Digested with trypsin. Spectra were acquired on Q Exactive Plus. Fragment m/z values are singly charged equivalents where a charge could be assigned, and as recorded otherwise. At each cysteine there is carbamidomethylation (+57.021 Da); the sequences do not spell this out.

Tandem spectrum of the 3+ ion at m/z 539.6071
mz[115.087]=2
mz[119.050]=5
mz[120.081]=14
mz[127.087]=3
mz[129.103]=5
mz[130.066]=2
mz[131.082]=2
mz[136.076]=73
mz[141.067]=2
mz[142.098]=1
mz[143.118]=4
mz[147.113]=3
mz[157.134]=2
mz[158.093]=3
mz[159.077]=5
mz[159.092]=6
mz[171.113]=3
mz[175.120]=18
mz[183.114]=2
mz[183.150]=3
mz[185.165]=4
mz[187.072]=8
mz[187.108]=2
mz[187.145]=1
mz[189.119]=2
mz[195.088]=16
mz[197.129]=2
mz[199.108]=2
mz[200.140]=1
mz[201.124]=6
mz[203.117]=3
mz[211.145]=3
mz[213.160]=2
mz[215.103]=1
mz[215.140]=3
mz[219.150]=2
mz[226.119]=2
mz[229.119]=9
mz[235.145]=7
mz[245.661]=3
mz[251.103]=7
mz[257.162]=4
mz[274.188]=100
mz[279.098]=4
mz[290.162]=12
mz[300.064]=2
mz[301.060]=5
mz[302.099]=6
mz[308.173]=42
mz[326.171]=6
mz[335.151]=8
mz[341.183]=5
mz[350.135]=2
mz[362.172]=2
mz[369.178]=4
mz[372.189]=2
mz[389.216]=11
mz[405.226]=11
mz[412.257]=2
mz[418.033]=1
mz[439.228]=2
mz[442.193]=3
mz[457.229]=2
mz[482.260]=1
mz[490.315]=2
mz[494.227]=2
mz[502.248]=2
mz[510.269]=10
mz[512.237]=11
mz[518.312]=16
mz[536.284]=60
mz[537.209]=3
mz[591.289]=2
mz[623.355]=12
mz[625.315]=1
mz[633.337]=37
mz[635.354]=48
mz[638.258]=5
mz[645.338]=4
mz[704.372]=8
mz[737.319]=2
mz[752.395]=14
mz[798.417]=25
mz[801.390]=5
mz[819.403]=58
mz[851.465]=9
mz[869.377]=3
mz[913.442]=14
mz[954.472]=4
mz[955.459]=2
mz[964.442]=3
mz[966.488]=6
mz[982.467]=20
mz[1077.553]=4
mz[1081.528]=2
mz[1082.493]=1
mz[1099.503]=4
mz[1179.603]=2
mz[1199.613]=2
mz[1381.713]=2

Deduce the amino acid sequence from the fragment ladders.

Since the precursor at m/z 539.6071 has charge 3+, its neutral mass is 1615.799 Da.

The y series is read from the C-terminus and starts from water plus a proton (19.018):
y1 175.120: +156.102 = R
y2 274.188: +99.068 = V
y3 389.216: +115.028 = D
y4 536.284: +147.068 = F
y5 635.354: +99.070 = V
y6 798.417: +163.063 = Y
y7 913.442: +115.025 = D
y 1099.503: +186.061 = a gap that may be W, or A + D, or E + G (this step gives no order)
What is left from the last y ion to MH+: 517.30 = residues not identified by this step

b ladder, read from the N-terminal end, beginning with a proton (1.007):
b2 195.088: +194.081 = a gap that may be G + H (this step gives no order)
b3 308.173: +113.085 = L/I
b4 405.226: +97.053 = P
b5 518.312: +113.086 = L/I
b6 633.337: +115.025 = D
b7 704.372: +71.035 = A
b8 819.403: +115.031 = D
b9 982.467: +163.064 = Y
b10 1081.528: +99.061 = V

From these steps alone: {194.081}LPLDADYVFDVR. Read L as L or I.

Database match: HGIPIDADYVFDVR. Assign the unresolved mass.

HG accounts for the 194.081 gap (calc. 194.080).
The whole peptide comes to 1615.799 Da, against 1615.799 measured.

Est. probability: 0.99
Peak identities:
175.120 y1
274.188 y2
389.216 y3
536.284 y4
635.354 y5
798.417 y6
913.442 y7
457.229 y7++
1099.503 y9
195.088 b2
308.173 b3
405.226 b4
203.117 b4++
518.312 b5
633.337 b6
704.372 b7
819.403 b8
982.467 b9
1081.528 b10
158.093 y1-NH3
257.162 y2-NH3
372.189 y3-NH3
290.162 b3-H2O
801.390 b8-H2O
490.315 a5
954.472 a9
143.118 int. GI-CO
159.077 int. DA-CO
171.113 int. GI
183.150 int. IP-CO
187.072 int. DA
187.108 int. DV-CO
201.124 int. ID-CO
211.145 int. IP
215.103 int. DV
229.119 int. ID
251.103 int. DY-CO
279.098 int. DY
302.099 int. DAD
326.171 int. PID
350.135 int. ADY
362.172 int. VFD
512.237 int. PIDAD
120.081 Imm-F
136.076 Imm-Y